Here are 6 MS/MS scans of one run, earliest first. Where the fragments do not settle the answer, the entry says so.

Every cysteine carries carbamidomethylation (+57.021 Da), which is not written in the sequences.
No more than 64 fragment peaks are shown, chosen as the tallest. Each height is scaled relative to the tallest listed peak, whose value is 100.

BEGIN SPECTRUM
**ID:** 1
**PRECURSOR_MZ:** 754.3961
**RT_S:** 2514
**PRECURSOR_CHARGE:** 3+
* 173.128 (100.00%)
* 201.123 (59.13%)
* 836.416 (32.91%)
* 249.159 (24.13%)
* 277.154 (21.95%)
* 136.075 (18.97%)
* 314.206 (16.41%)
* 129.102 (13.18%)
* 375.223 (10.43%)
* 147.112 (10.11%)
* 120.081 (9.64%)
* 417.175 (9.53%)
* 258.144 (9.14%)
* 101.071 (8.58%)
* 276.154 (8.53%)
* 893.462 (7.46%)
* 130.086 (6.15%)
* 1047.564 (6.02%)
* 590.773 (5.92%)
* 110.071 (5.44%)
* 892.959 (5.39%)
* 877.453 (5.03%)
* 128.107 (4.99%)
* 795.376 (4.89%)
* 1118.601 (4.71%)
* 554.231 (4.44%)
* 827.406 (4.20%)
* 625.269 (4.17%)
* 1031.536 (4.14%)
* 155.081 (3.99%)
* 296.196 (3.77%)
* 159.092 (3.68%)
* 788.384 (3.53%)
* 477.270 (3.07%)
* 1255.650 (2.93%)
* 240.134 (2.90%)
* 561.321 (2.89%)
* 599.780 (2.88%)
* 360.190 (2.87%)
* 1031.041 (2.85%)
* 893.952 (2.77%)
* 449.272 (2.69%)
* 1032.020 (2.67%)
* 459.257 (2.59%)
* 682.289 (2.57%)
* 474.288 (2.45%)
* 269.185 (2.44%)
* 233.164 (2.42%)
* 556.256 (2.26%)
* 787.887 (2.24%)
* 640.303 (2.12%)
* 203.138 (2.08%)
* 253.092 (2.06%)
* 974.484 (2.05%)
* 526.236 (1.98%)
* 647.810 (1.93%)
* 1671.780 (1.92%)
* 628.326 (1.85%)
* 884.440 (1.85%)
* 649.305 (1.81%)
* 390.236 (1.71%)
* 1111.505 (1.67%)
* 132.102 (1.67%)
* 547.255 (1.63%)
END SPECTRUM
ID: not identified

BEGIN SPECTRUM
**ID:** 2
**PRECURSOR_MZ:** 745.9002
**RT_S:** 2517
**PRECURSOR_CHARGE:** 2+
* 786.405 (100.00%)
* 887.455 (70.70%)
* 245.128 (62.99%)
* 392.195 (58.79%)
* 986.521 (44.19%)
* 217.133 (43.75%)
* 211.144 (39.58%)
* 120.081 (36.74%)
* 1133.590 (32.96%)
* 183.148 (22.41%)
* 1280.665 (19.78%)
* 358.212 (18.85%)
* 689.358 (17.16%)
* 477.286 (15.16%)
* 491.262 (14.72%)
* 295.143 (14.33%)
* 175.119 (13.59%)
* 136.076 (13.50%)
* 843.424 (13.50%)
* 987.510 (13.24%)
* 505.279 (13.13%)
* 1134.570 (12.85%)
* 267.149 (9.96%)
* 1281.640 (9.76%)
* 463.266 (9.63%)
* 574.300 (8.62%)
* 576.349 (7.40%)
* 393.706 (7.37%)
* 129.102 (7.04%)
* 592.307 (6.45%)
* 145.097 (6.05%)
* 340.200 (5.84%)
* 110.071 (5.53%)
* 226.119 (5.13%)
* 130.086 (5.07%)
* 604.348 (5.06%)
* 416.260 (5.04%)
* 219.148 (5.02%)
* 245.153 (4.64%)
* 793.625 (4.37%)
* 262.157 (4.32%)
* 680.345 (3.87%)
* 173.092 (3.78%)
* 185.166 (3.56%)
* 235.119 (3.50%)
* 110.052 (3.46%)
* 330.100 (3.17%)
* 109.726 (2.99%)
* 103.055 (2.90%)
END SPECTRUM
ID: IPFFVTPGSE[Methyl]QVR, 0.35; alternatively something unlisted, 0.65
Matched peaks:
120.08	imm F
175.12	y1
183.15	a2
211.14	b2
217.13	internal PF-CO
245.13	internal PF
267.15	internal FF-CO
295.14	internal FF
340.20	b3-H2O
358.21	b3
392.20	internal PFF
393.71	y7++
477.29	a4
491.26	internal PFFV
505.28	b4
576.35	a5
592.31	internal PFFVT
604.35	b5
689.36	y6
786.41	y7
887.46	y8
986.52	y9
1133.59	y10
1280.67	y11

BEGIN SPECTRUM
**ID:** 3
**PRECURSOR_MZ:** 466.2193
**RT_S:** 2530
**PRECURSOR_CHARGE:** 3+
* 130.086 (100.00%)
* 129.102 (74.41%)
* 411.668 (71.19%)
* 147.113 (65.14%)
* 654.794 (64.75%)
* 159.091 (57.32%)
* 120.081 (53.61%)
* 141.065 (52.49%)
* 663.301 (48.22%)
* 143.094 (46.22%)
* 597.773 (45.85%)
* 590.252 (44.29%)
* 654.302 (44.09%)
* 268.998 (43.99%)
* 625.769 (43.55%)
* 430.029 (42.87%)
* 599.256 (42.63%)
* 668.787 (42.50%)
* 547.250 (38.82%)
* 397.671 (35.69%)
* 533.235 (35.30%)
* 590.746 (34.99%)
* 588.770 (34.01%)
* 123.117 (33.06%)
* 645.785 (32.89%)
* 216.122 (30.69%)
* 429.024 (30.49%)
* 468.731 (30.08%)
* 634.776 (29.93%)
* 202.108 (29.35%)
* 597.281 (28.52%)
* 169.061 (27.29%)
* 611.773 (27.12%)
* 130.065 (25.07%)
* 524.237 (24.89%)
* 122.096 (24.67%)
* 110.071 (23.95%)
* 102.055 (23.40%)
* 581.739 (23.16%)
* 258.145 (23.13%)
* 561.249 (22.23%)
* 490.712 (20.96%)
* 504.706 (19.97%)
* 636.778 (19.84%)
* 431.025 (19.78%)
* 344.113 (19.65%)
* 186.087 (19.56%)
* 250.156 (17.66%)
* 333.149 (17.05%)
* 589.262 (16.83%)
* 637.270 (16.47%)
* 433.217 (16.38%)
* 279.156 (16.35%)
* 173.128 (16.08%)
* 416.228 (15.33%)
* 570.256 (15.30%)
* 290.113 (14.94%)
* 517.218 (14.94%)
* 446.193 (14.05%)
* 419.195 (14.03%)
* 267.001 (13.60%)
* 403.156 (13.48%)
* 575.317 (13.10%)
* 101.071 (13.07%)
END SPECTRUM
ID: ANQEVLEWLEK and a calcium ion in place of two protons (+37.947 Da), position not fixed by the fragments, 0.40; alternatively something unlisted, 0.60
Matched peaks:
101.07	imm Q
102.06	imm E
129.10	y1-H2O
130.09	y1-NH3
147.11	y1
159.09	imm W
169.06	b2-NH3
186.09	b2
258.15	y2-H2O
279.16	y4-H2O++
575.32	y4
597.28	y9-H2O++
597.77	y9-NH3++
654.30	y10-H2O++
654.79	y10-NH3++
663.30	y10++

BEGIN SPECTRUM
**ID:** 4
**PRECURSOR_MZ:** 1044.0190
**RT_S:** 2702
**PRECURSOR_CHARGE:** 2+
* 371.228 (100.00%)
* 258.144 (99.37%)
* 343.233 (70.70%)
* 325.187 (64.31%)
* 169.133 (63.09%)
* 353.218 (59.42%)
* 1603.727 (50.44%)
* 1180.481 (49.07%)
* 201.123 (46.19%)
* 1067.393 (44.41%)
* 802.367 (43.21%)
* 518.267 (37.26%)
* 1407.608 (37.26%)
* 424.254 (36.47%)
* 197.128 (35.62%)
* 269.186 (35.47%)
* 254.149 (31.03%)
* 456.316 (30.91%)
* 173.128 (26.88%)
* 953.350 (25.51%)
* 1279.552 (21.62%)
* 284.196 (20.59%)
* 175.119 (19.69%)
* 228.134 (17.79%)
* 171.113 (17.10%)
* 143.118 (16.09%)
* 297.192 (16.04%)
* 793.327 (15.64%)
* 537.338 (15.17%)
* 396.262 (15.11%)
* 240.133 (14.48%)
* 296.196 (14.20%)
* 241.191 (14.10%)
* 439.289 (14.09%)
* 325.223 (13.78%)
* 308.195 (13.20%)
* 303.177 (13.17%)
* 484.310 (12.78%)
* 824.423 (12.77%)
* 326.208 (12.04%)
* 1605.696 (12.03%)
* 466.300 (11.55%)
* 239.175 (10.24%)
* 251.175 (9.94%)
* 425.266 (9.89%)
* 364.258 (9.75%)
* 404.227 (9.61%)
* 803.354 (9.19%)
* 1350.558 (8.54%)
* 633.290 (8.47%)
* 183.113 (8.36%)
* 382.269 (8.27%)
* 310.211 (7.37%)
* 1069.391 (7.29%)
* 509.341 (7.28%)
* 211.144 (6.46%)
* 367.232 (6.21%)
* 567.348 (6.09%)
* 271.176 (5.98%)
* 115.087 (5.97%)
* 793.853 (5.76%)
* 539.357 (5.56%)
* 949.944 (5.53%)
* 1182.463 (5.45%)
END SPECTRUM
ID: no reliable match

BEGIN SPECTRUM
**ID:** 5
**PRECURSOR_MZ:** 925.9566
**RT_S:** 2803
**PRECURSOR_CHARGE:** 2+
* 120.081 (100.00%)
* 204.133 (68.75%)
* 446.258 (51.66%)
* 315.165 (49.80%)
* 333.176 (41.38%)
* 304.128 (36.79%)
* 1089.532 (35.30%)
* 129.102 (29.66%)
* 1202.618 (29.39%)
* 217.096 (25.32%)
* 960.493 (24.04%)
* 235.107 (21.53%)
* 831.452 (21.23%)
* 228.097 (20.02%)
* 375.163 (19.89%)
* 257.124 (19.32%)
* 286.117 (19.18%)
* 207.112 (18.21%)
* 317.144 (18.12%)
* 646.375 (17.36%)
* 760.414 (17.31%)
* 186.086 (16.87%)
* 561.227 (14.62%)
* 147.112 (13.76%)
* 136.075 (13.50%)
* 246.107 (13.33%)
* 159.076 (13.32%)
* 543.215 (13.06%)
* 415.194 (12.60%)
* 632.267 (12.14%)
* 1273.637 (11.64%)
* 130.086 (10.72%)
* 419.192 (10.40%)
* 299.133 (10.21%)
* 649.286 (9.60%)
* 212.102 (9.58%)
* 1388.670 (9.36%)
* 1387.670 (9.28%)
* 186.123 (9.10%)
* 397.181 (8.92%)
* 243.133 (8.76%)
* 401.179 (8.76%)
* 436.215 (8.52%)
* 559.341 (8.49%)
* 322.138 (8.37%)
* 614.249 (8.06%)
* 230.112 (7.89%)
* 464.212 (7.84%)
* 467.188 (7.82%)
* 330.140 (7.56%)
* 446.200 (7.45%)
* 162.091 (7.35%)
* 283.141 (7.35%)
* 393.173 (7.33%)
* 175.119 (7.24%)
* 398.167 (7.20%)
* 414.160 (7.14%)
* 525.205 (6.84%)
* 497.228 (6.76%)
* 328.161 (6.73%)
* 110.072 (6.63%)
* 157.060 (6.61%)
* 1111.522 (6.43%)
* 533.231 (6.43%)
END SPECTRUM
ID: unassigned

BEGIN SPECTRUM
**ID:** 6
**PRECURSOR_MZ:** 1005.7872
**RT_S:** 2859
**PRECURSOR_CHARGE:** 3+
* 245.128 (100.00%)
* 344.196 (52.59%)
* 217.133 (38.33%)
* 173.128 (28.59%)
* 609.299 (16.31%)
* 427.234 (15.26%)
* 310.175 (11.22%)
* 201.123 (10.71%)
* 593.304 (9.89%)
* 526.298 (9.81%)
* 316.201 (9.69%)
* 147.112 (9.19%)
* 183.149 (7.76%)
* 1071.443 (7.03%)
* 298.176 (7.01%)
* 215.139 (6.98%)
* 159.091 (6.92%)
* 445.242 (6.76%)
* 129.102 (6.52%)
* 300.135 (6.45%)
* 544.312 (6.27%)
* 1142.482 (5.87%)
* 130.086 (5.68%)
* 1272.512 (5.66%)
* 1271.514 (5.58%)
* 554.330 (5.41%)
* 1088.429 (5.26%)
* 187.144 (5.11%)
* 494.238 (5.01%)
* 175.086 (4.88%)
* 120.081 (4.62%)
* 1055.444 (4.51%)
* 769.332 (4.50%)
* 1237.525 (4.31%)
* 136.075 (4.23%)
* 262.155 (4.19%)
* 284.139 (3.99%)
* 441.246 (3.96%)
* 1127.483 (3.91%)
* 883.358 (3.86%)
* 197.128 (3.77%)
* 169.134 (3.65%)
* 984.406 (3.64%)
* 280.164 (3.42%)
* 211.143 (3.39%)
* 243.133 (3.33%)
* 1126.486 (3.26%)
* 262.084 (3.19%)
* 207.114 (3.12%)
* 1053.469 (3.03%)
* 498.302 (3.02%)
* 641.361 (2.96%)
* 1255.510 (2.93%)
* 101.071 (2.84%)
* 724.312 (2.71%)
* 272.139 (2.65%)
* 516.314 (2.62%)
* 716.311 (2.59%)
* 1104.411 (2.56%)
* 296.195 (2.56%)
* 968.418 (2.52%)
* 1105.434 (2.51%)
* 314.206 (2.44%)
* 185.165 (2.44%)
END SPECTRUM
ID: TVPFVPISGWNGDNM[Oxidation]IEASTNCPW[Oxidation]YK, 0.35; alternatively TVPFVPISGWNGDNM[Oxidation]IEASTNCP[Oxidation]WYK, 0.30; alternatively something unlisted, 0.35
These differ only in where the modification sits.
Matched peaks, taking the likeliest candidate:
120.08	imm F
129.10	y1-H2O
130.09	y1-NH3
136.08	imm Y
147.11	y1
159.09	imm W
173.13	a2
201.12	b2
280.16	b3-H2O
298.18	b3
310.18	y2
344.20	internal VPF
427.23	b4-H2O
441.25	internal PFVP
445.24	b4
494.24	y3-H2O
516.31	a5
526.30	b5-H2O
544.31	b5
554.33	internal PFVPI
609.30	y4
641.36	b6
769.33	y5
883.36	y6
984.41	y7
1071.44	y8
1142.48	y9
1271.51	y10
1272.51	y10 isotope

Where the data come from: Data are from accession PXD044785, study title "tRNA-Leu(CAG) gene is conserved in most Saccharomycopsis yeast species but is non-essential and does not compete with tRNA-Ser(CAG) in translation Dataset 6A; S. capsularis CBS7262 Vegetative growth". The origin of the sample is Saccharomycopsis capsularis. The study asks whether the conserved tRNA-Leu(CAG) gene in Saccharomycopsis yeasts causes CUG codons to be translated as leucine, particularly during sporulation. This dataset profiles the proteome of vegetatively grown S. capsularis CBS7262. One sample was analysed as a fractionated digest and as a whole cell lysate, to check CUG codon translation by mass spectrometry. Sample conditions: strain: CBS7262; material: cells; time: vegetative growth, 3 days; medium: YPD agar. The proteins underwent trypsin digestion. The instrument in this experiment was Q Exactive; ions were fragmented by HCD.